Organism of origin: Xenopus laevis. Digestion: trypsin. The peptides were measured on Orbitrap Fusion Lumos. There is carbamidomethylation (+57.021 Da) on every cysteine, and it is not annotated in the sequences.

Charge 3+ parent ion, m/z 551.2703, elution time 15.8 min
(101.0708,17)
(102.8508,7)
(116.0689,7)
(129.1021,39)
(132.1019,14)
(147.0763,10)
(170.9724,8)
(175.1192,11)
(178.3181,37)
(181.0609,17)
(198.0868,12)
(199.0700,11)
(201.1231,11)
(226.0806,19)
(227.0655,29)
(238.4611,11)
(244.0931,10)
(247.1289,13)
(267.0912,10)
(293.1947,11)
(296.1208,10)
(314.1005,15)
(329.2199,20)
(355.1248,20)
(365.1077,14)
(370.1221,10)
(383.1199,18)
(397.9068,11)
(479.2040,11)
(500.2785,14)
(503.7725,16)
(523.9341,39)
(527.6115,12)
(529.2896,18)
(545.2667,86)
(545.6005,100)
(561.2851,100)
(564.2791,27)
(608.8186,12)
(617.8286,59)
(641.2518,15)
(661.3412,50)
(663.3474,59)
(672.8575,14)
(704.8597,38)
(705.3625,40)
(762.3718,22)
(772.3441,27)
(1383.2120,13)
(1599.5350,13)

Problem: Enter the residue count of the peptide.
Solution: 14 residues.

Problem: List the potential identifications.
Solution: {"QDSSIDNTKVEM[Oxidation]LR": 0.99}

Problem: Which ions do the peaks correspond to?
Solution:
a1+: 101.0708
y1+: 175.1192
int SI: 201.1231
b2-H2O+: 226.0806
b2-NH3+: 227.0655
b2+: 244.0931
b3-NH3+: 314.1005
int TKV: 329.2199
y8++: 503.7725
y9-CH4SO++: 529.2896
prec-H2O+++: 545.2667
prec-NH3+++: 545.6005
y9++: 561.2851
y4+: 564.2791
y10-H2O++: 608.8186
y10++: 617.8286
y11++: 661.3412
y5+: 663.3474
y12-CH4SO++: 672.8575
y12++: 704.8597
y12++ 13C: 705.3625
y13++: 762.3718

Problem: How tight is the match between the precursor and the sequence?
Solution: The mass error is +0.5 ppm, as the calculated m/z is 551.2700.

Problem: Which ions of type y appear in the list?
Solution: y1, y4, y5, y8, y9, y10, y11, y12 and y13.

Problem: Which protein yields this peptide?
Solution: Nuclear pore complex protein Nup85 (nup85, Q68FJ0), residues 621 to 634; the same sequence is also encoded elsewhere (other genes: 2).

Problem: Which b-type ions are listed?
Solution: b2.